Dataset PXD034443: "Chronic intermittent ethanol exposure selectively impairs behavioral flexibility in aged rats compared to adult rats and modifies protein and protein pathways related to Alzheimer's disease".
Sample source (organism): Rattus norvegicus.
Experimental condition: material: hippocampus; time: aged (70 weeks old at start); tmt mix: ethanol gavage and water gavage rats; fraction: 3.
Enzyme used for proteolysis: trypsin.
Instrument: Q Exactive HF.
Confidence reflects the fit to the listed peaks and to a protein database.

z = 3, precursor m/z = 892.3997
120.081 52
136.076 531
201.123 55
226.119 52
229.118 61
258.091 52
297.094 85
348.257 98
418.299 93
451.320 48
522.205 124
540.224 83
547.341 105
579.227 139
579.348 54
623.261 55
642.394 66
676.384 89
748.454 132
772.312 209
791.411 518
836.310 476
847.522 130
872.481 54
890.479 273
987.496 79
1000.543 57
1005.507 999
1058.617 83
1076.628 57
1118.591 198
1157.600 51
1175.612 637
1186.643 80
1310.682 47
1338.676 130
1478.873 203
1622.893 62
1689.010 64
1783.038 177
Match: (tmtpro)-LEEDVDLGYVEDGTPC(cam)GPQM(ox)M
Estimated confidence: weak
Competing matches: (tmtpro)-LEEDVDLGYVEDGTPC(cam)GPQMM(ox) - weak
Positional isomers that this scan does not fully resolve.
Precursor neutral mass: 2674.177 Da
Assignments (first sequence): {"1005.507": "b6", "1175.612": "b8", "136.076": "immonium Y", "791.411": "b4", "836.310": "y7", "890.479": "b5", "772.312": "y7-CH4SO", "1118.591": "b7", "579.227": "y5", "1338.676": "b9", "522.205": "y4", "547.341": "b2", "418.299": "b1", "676.384": "b3", "297.094": "y2", "540.224": "int(PC(cam)GPQ)", "987.496": "b6-H2O", "229.118": "int(DL)", "201.123": "int(DL-CO)", "258.091": "int(PC(cam))", "226.119": "int(PQ)", "1157.600": "b8-H2O", "1310.682": "a9"}